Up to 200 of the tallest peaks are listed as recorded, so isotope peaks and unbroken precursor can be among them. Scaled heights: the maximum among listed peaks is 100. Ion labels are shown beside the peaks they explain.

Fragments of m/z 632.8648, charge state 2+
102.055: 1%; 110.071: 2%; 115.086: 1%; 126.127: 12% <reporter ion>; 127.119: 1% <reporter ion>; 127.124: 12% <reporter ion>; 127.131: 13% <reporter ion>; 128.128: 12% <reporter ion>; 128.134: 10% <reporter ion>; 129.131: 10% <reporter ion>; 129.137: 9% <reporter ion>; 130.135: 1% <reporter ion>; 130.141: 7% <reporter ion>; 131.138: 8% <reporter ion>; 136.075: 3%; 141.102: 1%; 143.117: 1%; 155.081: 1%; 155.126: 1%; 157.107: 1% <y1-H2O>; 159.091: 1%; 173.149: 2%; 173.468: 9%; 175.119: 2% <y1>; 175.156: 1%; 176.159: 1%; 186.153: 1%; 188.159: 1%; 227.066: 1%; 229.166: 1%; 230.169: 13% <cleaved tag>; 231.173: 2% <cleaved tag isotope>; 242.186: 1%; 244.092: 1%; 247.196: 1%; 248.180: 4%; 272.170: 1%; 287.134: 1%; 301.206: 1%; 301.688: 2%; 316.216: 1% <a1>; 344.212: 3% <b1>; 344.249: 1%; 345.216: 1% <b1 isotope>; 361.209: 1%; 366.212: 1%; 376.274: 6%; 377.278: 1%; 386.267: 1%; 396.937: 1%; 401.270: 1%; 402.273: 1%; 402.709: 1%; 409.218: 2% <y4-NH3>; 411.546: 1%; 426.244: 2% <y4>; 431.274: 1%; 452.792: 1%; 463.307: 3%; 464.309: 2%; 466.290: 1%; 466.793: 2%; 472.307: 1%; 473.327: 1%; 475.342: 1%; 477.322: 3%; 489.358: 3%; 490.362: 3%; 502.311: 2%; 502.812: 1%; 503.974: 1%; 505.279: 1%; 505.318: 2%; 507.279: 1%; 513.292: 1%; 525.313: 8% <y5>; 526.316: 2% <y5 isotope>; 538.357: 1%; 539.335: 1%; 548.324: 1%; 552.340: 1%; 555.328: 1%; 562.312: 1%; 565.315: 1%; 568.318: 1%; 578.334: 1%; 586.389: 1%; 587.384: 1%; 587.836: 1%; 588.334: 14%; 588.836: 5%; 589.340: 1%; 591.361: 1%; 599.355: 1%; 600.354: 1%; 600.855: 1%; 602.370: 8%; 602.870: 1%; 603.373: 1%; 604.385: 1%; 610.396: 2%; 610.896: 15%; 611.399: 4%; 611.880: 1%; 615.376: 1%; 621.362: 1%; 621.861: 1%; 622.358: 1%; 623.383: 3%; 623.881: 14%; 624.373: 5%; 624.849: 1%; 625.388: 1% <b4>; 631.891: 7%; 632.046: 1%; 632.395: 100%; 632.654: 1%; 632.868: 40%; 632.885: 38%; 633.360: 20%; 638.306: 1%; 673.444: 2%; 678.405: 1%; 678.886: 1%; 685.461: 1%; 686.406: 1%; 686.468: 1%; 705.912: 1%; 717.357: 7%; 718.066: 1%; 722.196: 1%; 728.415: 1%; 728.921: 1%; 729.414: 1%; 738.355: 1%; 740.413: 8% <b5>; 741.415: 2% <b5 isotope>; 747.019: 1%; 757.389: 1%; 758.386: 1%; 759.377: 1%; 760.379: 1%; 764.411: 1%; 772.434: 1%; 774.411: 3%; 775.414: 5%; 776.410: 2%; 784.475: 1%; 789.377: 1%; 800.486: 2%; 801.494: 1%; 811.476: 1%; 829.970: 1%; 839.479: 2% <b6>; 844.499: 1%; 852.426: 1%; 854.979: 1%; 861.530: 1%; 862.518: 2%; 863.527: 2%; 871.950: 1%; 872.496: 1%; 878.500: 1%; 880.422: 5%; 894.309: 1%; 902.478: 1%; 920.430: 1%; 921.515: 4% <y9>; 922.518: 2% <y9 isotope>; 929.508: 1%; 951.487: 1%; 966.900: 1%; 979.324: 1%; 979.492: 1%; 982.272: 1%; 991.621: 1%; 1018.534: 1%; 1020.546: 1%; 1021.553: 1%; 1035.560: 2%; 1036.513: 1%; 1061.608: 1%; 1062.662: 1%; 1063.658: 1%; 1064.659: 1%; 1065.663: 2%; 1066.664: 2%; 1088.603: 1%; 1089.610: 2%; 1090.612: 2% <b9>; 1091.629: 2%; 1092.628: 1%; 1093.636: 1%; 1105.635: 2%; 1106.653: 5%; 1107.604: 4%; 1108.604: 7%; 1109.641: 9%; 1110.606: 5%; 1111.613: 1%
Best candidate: [+229.1629]-NPALDVPPGR, probability 90%
Modifications: a TMT 6/10/11-plex tag on the N-terminus
Molecular formula: C53[13C]4H94N15[15N]O16
Theoretical neutral mass: 1263.7138 Da
Precursor mass error: +1.0 ppm
Share of listed intensity explained: 24%
Source protein: Amine oxidase (CTHT_0016800, G0S2D0)
Species: Chaetomium thermophilum

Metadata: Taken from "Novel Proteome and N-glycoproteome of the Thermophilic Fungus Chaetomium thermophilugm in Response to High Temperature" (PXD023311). Species: Thermochaetoides thermophila. The peptides result from digestion with trypsin. Instrument: Q Exactive Plus; fragmentation: HCD.